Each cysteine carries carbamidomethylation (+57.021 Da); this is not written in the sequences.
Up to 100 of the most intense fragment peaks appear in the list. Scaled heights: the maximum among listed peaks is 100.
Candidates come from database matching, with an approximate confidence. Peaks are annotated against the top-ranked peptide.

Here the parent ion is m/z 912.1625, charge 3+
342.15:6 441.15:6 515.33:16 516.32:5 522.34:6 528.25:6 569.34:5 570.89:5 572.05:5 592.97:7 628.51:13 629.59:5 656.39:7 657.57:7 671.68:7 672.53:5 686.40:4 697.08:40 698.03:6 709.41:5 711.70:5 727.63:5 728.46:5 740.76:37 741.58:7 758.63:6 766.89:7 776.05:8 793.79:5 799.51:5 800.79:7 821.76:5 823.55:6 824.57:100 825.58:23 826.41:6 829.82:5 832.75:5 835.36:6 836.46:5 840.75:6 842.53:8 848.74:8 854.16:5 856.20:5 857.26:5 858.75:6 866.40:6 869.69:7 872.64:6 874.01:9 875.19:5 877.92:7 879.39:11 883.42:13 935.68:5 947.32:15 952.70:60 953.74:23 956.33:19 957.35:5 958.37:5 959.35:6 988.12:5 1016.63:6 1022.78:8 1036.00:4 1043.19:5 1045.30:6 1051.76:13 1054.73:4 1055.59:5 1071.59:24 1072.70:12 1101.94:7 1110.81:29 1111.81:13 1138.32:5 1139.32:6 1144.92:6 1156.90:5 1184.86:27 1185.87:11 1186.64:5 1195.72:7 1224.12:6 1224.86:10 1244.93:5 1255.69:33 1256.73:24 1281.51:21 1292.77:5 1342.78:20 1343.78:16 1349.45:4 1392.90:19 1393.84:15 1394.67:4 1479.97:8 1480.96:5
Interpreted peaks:
mz,ion
515.33,b5 or y4
628.51,y5
629.59,y5 isotope
656.39,b7-NH3
697.08,y12++
727.63,y6
740.76,y13++
776.05,y14++
824.57,y7
825.58,y7 isotope
832.75,y15++
842.53,b16++
935.68,y8-NH3
947.32,b18-H2O++
952.70,y8
956.33,b18++
1051.76,y9
1071.59,b10
1072.70,b10 isotope
1110.81,y20++ or b21++
1255.69,b12
1256.73,b12 isotope
1342.78,b13
1343.78,b13 isotope
1392.90,y12
1393.84,y12 isotope
1479.97,y13
1480.96,y13 isotope
Ranking:
#1 ADLSQSAREILASPDEVQPVINILR 99%
Modified residues: none
Theoretical neutral mass: 2733.4661 Da
Intensity explained: 54%
Cleavages seen: 9 of 24
Taxon: Mesomycoplasma hyopneumoniae
Stretches of unproven order: A1-I10, P14-E16, I21-R25

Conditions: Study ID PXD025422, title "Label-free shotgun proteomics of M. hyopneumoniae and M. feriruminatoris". The study's record names Mesomycoplasma hyopneumoniae 232 and Mycoplasma feriruminatoris. Experimental condition: strain: 232; material: cells; medium: Hayflick medium without glucose with 0.5% sodium pyruvate; time: 48 h growth. Protein digestion was performed with trypsin. Fragment spectra were generated by CID and measured on LTQ Orbitrap Velos. The fragment scans are low resolution (about ±0.5 m/z).